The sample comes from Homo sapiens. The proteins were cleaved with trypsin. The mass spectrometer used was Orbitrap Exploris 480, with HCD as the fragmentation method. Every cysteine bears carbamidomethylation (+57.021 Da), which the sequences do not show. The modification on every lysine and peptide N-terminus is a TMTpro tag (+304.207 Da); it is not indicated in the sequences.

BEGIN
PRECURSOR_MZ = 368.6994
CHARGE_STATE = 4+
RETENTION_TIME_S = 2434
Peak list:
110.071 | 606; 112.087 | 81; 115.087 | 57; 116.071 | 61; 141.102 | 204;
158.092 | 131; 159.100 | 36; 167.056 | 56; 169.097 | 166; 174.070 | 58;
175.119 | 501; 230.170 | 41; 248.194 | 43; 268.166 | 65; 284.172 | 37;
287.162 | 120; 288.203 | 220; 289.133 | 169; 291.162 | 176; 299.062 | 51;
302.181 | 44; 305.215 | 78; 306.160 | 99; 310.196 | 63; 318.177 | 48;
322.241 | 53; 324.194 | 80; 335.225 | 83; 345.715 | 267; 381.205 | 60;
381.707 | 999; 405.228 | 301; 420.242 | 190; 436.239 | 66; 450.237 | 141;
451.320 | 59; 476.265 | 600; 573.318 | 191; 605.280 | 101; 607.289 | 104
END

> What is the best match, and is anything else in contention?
{"RGEDHPAVMR": 0.99}

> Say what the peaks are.
110.071 → imm(H)
112.087 → imm(R-NH3)
141.102 → PA-CO internal
158.092 → y1-NH3+
169.097 → PA internal
175.119 → y1+
268.166 → PAV internal
287.162 → y5++
289.133 → y2-NH3+
305.215 → tag ion
306.160 → y2+
324.194 → b3++
381.707 → b4++
405.228 → y3+
450.237 → b5++
476.265 → y4+
573.318 → y5+

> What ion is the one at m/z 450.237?
m/z 450.237: b5++, the first 5 residues (RGEDH), charge 2+.

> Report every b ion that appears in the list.
b3, b4 and b5.

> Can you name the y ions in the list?
y1, y2, y3, y4 and y5.